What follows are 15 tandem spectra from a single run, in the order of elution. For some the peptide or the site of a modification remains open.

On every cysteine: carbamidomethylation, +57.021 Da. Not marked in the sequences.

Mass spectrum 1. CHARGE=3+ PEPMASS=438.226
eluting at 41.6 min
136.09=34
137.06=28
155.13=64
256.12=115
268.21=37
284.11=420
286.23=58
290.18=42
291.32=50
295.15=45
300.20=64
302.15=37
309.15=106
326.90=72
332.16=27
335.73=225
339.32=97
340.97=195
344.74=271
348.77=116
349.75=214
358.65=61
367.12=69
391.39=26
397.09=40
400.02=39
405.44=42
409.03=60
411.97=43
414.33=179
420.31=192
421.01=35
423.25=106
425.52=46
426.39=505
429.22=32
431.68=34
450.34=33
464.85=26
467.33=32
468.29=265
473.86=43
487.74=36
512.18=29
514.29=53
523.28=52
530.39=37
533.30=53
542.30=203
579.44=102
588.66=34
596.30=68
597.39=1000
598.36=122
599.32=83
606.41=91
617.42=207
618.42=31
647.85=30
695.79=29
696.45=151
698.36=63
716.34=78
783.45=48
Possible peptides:
1. TQHYSVEEAIK(+8) 99%
Assignments:
155.13,y1 +K(+8)
268.21,y2 +I
339.32,y3 +A
468.29,y4 +E
597.39,y5 +E
696.45,y6 +V
348.77,y6^2+
783.45,y7 +S
473.86,y8^2+ +Y
542.30,y9^2+ +H
606.41,y10^2+ +Q
367.12,b3 +TQH
530.39,b4 +Y
617.42,b5 +S
309.15,b5^2+
716.34,b6 +V
423.25,b7^2+ +E
487.74,b8^2+ +E
523.28,b9^2+ +A
450.34,y4-H2O
698.36,b6-H2O
349.75,b6-H2O^2+
414.33,b7-H2O^2+
136.09,Imm-Y
598.36,y5 isotope
618.42,b5 isotope

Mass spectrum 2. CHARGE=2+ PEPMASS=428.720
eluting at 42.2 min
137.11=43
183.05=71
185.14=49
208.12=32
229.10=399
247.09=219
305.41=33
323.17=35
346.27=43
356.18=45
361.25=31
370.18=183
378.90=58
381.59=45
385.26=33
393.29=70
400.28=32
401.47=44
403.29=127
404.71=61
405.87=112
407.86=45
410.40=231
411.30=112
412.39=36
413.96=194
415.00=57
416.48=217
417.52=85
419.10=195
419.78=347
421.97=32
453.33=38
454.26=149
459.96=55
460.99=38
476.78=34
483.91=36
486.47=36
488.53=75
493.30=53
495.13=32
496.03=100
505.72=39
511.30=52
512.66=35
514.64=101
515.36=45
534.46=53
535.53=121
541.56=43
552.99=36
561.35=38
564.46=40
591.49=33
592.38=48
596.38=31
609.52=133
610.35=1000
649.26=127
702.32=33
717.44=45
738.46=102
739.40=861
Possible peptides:
1. AK(+8)DMGVEV 99%
Assignments:
247.09,y2 +EV
346.27,y3 +V
403.29,y4 +G
649.26,y6 +DM
208.12,b2 +AK(+8)
323.17,b3 +D
454.26,b4 +M
511.30,b5 +G
610.35,b6 +V
739.40,b7 +E
370.18,b7^2+
229.10,y2-H2O
385.26,y4-H2O
493.30,b5-H2O
592.38,b6-H2O
419.78,parent-H2O^2+

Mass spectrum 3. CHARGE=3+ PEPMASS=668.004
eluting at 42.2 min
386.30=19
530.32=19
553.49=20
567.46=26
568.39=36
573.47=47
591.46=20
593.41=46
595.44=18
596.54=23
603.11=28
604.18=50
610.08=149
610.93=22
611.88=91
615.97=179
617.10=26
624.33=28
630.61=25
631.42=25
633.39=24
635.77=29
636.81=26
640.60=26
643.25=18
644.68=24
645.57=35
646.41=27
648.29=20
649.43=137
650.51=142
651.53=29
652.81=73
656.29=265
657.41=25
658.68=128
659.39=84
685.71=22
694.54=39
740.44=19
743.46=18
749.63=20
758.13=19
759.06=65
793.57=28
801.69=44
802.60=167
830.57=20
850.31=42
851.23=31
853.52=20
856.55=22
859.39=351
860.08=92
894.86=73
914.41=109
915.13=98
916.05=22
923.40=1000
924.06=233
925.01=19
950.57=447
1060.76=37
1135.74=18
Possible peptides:
1. GVGANSEQLSAMNHDSLK(+8)K(+8) 99%
Assignments:
694.54,y12^2+
759.06,y13^2+ +E
802.60,y14^2+ +S
859.39,y15^2+ +N
894.86,y16^2+ +A
923.40,y17^2+ +G
649.43,y18^3+ +V
914.41,y17-H2O^2+
610.08,y17-H2O^3+

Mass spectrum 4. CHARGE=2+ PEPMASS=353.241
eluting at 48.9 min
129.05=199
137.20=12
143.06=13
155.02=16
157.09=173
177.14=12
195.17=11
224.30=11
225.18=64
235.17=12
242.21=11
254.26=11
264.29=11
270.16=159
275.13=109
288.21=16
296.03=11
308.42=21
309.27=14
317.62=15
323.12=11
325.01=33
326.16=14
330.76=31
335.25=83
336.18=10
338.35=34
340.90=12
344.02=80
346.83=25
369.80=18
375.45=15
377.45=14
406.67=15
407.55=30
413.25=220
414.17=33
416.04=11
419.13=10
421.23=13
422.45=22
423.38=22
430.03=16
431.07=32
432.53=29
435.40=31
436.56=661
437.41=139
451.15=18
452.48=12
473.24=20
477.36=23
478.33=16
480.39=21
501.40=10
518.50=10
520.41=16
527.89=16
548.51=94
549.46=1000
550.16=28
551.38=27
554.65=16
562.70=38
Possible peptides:
1. GVLPIAK(+8) 95%
Assignments:
436.56,y4
549.46,y5 +L
275.13,y5^2+
157.09,b2 +GV
270.16,b3 +L
480.39,b5 +PI
551.38,b6 +A
129.05,a2
437.41,y4 isotope

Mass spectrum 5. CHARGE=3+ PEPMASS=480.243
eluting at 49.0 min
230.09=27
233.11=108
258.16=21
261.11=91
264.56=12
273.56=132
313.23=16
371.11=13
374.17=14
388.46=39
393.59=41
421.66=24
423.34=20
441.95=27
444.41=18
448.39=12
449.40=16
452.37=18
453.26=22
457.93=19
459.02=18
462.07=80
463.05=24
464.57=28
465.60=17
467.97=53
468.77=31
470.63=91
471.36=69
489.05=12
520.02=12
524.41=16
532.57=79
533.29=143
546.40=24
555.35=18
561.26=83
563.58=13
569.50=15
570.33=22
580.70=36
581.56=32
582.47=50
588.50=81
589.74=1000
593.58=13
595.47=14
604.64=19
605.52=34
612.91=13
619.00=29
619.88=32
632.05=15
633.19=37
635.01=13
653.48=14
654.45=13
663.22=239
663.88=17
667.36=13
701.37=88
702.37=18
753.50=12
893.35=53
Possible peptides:
1. IFICEDDPK(+8)QR(+10) 99%
Assignments:
546.40,y4
273.56,y4^2+
453.26,y7^2+ +EDD
533.29,y8^2+ +C
589.74,y9^2+ +I
261.11,b2 +IF
893.35,b7
233.11,a2
663.22,b5 or y10^2+

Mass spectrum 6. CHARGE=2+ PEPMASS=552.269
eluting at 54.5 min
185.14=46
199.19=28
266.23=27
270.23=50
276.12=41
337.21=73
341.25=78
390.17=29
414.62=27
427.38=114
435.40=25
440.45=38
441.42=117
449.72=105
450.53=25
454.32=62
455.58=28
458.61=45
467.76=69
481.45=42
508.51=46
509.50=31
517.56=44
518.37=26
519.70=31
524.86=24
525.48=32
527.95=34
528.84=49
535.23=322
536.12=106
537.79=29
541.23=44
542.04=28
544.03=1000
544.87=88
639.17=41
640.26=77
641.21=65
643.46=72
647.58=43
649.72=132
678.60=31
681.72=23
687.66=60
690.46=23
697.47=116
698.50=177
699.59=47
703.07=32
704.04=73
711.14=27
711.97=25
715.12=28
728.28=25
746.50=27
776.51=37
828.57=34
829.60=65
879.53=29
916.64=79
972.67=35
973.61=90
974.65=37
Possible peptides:
1. MGSMGSVIGEK(+8) 99%
Assignments:
341.25,y3 +GEK(+8)
454.32,y4 +I
697.47,y7 +GSV
828.57,y8 +M
972.67,y10 +GS
276.12,b3 +MGS
266.23,y2-H2O
449.72,y9-H2O^2+ or y9-NH3^2+

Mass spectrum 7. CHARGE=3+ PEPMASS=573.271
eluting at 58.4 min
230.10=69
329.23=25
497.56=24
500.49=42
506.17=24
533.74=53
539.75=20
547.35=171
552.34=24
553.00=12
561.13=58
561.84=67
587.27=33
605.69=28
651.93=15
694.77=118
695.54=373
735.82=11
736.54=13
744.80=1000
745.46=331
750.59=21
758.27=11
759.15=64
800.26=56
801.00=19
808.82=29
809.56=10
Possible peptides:
1. TQVSEWER(+10)DQYMK(+8) 90%
Assignments:
587.27,y8^2+
695.54,y10^2+ +SE
744.80,y11^2+ +V
808.82,y12^2+ +Q
539.75,y12^3+
230.10,b2 +TQ
329.23,b3 +V

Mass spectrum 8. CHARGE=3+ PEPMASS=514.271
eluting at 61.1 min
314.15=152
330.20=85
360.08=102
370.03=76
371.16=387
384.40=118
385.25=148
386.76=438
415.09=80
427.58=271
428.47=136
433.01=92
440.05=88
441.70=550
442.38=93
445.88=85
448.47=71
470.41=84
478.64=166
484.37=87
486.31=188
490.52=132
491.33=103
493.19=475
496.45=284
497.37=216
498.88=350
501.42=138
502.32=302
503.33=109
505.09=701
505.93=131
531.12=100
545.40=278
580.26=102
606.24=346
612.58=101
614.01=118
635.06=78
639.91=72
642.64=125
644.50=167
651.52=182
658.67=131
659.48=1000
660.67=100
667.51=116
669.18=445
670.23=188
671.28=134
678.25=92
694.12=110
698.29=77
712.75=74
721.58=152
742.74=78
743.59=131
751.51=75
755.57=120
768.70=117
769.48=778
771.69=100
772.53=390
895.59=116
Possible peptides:
1. K(+8)QDEPYLNYNLK(+8) 98%
Assignments:
545.40,y4
659.48,y5 +N
772.53,y6 +L
386.76,y6^2+
606.24,b5
769.48,b6 +Y
385.25,b6^2+
441.70,b7^2+ +L
498.88,b8^2+ +N
580.26,b9^2+ +Y
751.51,b6-H2O
694.12,b11^2+ or y11-H2O^2+
660.67,y5 isotope

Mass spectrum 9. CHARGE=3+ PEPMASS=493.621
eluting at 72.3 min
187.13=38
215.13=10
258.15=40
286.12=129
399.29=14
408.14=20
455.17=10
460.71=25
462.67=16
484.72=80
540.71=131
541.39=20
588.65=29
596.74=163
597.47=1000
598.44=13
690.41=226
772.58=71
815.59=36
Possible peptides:
1. VWIYR(+10)GEVLPTK(+8) 80%
Assignments:
540.71,y9^2+
597.47,y10^2+ +I
690.41,y11^2+ +W
460.71,y11^3+
286.12,b2 +VW
399.29,b3 +I
258.15,a2

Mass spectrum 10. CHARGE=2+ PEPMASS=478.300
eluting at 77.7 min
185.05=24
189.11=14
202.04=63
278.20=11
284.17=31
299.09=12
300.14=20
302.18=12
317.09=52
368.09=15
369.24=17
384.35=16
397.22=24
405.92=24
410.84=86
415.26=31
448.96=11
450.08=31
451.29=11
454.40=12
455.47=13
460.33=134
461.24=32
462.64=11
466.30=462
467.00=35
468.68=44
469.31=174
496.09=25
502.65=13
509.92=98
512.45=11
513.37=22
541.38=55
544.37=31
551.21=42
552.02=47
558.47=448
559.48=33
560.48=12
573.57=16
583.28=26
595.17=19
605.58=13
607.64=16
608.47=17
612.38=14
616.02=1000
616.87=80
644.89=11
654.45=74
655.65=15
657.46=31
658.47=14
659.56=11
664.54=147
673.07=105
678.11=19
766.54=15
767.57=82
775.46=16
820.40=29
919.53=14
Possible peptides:
1. STLLSIVSK(+8) 45%
Assignments:
541.38,y5
654.45,y6 +L
767.57,y7 +L
415.26,b4
284.17,b3-H2O
397.22,b4-H2O
469.31,parent-H2O^2+
655.65,y6 isotope

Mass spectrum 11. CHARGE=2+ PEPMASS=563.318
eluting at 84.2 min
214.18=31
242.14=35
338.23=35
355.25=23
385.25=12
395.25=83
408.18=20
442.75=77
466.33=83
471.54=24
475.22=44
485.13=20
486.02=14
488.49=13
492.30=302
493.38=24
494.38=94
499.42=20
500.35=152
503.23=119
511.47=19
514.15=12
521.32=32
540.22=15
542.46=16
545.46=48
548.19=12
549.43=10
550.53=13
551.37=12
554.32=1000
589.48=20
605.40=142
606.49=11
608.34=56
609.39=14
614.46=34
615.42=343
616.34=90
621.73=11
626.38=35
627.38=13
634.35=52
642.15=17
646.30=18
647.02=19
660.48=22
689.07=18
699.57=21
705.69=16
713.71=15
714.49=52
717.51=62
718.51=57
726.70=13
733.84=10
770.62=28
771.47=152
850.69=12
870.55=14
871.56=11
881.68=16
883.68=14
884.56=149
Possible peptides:
1. QILGVDPAFR(+10) 99%
Assignments:
500.35,y4
615.42,y5 +D
714.49,y6 +V
771.47,y7 +G
884.56,y8 +L
442.75,y8^2+
499.42,y9^2+ +I
242.14,b2 +QI
355.25,b3 +L
626.38,b6 +GVD
338.23,b3-NH3
395.25,b4-NH3
494.38,b5-NH3
608.34,b6-H2O
214.18,a2
554.32,parent-H2O^2+
616.34,y5 isotope
627.38,b6 isotope

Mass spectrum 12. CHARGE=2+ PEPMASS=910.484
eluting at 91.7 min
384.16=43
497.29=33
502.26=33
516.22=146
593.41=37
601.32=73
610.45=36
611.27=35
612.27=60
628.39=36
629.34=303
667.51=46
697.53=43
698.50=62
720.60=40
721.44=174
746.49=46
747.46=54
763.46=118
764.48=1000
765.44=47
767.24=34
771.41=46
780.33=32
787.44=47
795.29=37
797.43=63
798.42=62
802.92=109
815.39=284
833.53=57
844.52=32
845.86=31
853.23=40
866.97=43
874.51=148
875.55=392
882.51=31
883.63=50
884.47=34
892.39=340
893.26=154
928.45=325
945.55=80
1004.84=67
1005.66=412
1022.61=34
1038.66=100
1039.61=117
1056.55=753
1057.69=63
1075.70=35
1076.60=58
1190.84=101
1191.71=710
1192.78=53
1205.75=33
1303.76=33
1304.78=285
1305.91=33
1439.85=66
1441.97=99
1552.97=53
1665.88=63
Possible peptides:
1. K(+8)HDTK(+8)HELDVAPMFK(+8) 25%
Assignments:
601.32,y5
815.39,y7 +DV
928.45,y8 +L
763.46,b6
892.39,b7 +E
1005.66,b8 +L
797.43,y7-H2O
1039.61,y9-H2O
746.49,b6-NH3
874.51,b7-H2O
893.26,b7 isotope

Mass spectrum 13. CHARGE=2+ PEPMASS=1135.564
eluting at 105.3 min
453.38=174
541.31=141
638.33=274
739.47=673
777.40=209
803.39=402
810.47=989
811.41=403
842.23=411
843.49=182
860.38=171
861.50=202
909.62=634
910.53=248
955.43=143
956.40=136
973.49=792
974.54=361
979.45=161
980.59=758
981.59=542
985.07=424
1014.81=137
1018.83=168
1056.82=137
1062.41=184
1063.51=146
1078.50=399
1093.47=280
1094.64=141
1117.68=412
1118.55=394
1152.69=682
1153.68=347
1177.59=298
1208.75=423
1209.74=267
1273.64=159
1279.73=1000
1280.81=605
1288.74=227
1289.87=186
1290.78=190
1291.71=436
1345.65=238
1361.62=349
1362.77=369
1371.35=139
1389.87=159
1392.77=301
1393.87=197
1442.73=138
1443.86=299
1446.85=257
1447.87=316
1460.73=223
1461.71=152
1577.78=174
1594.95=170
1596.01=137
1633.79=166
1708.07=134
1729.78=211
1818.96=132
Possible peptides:
1. DADYVFLGTK(+8)PHDFDALATR(+10) 90%
Assignments:
541.31,y5
803.39,y7 +FD
1152.69,y10 +PHD
1288.74,y11 +K(+8)
1389.87,y12 +T
1446.85,y13 +G
985.07,y17^2+
1078.50,y19^2+ +AD
1729.78,b15
453.38,y4-NH3
638.33,y6-H2O
1153.68,y10 isotope
1289.87,y11 isotope

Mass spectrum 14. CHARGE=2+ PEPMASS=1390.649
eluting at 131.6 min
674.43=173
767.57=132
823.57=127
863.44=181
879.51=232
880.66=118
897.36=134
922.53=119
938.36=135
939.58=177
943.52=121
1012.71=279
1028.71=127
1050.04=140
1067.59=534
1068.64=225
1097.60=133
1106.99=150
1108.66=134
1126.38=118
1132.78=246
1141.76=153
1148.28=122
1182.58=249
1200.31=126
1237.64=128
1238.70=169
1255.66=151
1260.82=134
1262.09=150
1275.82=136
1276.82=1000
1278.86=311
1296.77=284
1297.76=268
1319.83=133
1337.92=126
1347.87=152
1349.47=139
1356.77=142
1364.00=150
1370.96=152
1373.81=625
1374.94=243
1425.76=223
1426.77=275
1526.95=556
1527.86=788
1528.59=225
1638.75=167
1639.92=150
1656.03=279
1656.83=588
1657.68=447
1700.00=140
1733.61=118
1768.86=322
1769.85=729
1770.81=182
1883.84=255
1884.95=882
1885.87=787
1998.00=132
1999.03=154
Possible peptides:
1. ALGIDINSIDLETENDETYENFEK(+8) 90%
Assignments:
674.43,y5
938.36,y7 +TY
1067.59,y8 +E
1182.58,y9 +D
1296.77,y10 +N
1425.76,y11 +E
1526.95,y12 +T
1656.03,y13 +E
1768.86,y14 +L
1883.84,y15 +D
1012.71,b10
1638.75,y13-NH3
767.57,b8-NH3
879.51,b9-H2O
1108.66,b11-NH3
1237.64,b12-NH3
1337.92,b13-H2O
1068.64,y8 isotope
1297.76,y10 isotope
1639.92,y13-NH3 isotope

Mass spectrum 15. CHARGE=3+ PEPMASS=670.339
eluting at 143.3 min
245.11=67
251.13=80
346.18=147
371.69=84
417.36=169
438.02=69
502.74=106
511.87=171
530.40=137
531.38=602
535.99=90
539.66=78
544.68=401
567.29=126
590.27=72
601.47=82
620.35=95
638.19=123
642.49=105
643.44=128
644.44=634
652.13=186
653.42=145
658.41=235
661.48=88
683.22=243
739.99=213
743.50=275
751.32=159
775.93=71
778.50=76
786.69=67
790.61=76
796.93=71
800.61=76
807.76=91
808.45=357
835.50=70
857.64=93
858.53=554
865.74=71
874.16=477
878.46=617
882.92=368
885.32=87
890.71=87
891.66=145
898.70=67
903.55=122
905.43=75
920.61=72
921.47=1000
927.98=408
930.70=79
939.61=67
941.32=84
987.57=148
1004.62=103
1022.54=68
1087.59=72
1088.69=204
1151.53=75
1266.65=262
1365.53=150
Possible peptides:
1. MLYDDLGITEDVLNYVK(+8) 99%
Assignments:
417.36,y3 +YVK(+8)
531.38,y4 +N
644.44,y5 +L
743.50,y6 +V
858.53,y7 +D
987.57,y8 +E
1088.69,y9 +T
544.68,y9^2+
601.47,y10^2+ +I
882.92,y15^2+
939.61,y16^2+ +L
245.11,b2 +ML
638.19,b5 +YDD
751.32,b6 +L
808.45,b7 +G
921.47,b8 +I
1022.54,b9 +T
511.87,b9^2+
1151.53,b10 +E
1266.65,b11 +D
1365.53,b12 +V
683.22,b12^2+
739.99,b13^2+ +L
796.93,b14^2+ +N
878.46,b15^2+ +Y
927.98,b16^2+ +V
535.99,y9-H2O^2+
874.16,y15-H2O^2+
930.70,y16-H2O^2+
620.35,b5-H2O
502.74,b9-H2O^2+
567.29,b10-H2O^2+

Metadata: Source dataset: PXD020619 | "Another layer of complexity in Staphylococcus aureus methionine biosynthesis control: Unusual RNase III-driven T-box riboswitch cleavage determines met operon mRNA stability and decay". Species: Staphylococcus aureus subsp. aureus str. Newman. The digesting enzyme was trypsin. The fragmentation method was CID. MS2 resolution: low (0.5 m/z tolerance).